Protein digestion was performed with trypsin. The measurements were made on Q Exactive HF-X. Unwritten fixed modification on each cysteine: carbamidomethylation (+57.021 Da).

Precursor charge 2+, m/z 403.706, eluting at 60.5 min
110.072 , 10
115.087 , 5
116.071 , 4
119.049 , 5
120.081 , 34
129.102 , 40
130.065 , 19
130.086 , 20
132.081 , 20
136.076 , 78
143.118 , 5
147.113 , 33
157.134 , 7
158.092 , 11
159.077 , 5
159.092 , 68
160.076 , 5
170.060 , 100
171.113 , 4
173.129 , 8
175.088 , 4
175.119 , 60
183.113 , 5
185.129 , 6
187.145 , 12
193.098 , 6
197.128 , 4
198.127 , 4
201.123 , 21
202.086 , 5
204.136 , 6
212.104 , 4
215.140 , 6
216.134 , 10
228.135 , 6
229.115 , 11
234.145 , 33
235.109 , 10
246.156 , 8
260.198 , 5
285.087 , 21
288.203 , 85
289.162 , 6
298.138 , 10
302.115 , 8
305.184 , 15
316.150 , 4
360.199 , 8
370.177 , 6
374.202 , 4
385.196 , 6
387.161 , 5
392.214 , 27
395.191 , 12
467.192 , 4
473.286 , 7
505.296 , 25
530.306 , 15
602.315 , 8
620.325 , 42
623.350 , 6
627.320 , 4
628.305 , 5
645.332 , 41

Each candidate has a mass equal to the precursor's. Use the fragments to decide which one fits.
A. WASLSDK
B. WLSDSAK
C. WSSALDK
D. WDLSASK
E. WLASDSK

Answer: D

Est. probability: 0.99
Annotation: y_1-H2O at 129.102; y_1-NH3 at 130.086; y_1 at 147.113; W immonium at 159.092; y_2-H2O at 216.134; y_2 at 234.145; int DLS-H2O at 298.138; b_2 at 302.115; y_3 at 305.184; int DLS at 316.150; y_4-H2O at 374.202; y_4 at 392.214; parent-NH3++ at 395.191; y_5 at 505.296; y_6-H2O at 602.315; y_6 at 620.325